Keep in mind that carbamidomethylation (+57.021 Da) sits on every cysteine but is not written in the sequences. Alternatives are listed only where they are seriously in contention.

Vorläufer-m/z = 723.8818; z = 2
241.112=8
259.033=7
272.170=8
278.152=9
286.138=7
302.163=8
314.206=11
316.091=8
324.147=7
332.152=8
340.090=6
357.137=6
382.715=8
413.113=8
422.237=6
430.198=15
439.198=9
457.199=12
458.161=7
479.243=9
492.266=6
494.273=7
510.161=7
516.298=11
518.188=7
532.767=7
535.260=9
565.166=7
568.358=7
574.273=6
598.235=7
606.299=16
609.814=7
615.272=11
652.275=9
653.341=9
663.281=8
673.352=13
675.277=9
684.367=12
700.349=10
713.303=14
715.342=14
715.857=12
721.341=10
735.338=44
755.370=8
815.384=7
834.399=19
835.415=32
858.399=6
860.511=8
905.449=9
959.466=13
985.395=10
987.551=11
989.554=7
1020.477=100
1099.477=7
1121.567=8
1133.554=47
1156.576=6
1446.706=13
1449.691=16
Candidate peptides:
1. SLLIN[+0.9840]AVEASCIR, probability 99%
Modified residues: deamidation on N5
Chemical formula: C61H107N17O21S
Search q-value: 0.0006
Interpreted peaks:
241.112=8 <unknown>
259.033=7 <unknown>
272.170=8 <unknown>
278.152=9 <unknown>
286.138=7 <internal N[+0.9840]AV>
302.163=8 <unknown>
314.206=11 <b3+>
316.091=8 <unknown>
324.147=7 <unknown>
332.152=8 <unknown>
340.090=6 <unknown>
357.137=6 <unknown>
382.715=8 <unknown>
413.113=8 <unknown>
422.237=6 <unknown>
430.198=15 <unknown>
439.198=9 <unknown>
457.199=12 <unknown>
458.161=7 <unknown>
479.243=9 <unknown>
492.266=6 <unknown>
494.273=7 <unknown>
510.161=7 <unknown>
516.298=11 <unknown>
518.188=7 <unknown>
532.767=7 <unknown>
535.260=9 <y4+>
565.166=7 <unknown>
568.358=7 <unknown>
574.273=6 <unknown>
598.235=7 <unknown>
606.299=16 <y5+>
609.814=7 <unknown>
615.272=11 <unknown>
652.275=9 <unknown>
653.341=9 <unknown>
663.281=8 <unknown>
673.352=13 <unknown>
675.277=9 <unknown>
684.367=12 <unknown>
700.349=10 <unknown>
713.303=14 <unknown>
715.342=14 <unknown>
715.857=12 <unknown>
721.341=10 <unknown>
735.338=44 <y6+>
755.370=8 <unknown>
815.384=7 <unknown>
834.399=19 <y7+>
835.415=32 <unknown>
858.399=6 <unknown>
860.511=8 <unknown>
905.449=9 <y8+>
959.466=13 <unknown>
985.395=10 <unknown>
987.551=11 <unknown>
989.554=7 <unknown>
1020.477=100 <y9+>
1099.477=7 <unknown>
1121.567=8 <unknown>
1133.554=47 <y10+>
1156.576=6 <unknown>
1446.706=13 <unknown>
1449.691=16 <unknown>

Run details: The analysed material came from Mus musculus. Sample conditions: material: sperm from caudal epididymis; time: 8 weeks old; multiplexed genotypes: Tmem232 knockout and wild type. Proteins were subjected to digestion with trypsin. Instrument = timsTOF Pro. The software merged each recognised isotope cluster into one peak at charge 1.